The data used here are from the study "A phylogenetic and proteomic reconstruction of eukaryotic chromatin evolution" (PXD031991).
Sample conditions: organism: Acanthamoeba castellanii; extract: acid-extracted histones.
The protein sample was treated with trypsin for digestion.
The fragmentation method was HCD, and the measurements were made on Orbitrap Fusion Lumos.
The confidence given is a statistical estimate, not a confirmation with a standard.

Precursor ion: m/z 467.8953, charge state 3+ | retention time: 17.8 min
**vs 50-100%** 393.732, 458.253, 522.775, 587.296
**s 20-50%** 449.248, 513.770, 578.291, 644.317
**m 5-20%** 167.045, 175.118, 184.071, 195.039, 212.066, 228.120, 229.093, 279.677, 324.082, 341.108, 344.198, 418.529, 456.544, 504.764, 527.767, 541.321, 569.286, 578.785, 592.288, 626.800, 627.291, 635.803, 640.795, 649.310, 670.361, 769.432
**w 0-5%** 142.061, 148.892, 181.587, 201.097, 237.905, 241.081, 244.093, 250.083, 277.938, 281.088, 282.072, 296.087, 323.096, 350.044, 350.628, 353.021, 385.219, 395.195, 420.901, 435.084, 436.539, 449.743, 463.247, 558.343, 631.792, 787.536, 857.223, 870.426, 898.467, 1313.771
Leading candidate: NNEEEVENLRR
Certainty: 99%
Could also be: n/a
Chemical formula: C55H92N20O23
Calculated monoisotopic mass: 1400.6644 Da
Intensity explained: 69%
Bond coverage: 8 of 10
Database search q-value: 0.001
Observed mass: 1400.664 Da
Order taken from the database: N8-R10
Marked peaks:
- y1, 175.118
- y4, 558.343
- y4²⁺, 279.677
- y5²⁺, 344.198
- y6²⁺, 393.732
- y7²⁺, 458.253
- y8²⁺, 522.775
- y9²⁺, 587.296
- y10²⁺, 644.317
- b2, 229.093
- y4-NH3, 541.321
- y5-NH3, 670.361
- y6-NH3, 769.432
- y6-NH3²⁺, 385.219
- y7-NH3, 898.467
- y7-H2O²⁺, 449.248
- y7-NH3²⁺, 449.743
- y8-H2O²⁺, 513.770
- y9-H2O²⁺, 578.291
- y9-NH3²⁺, 578.785
- y10-NH3²⁺, 635.803
- b2-NH3, 212.066
- b3-NH3, 341.108
- a2, 201.097
- NE internal, 244.093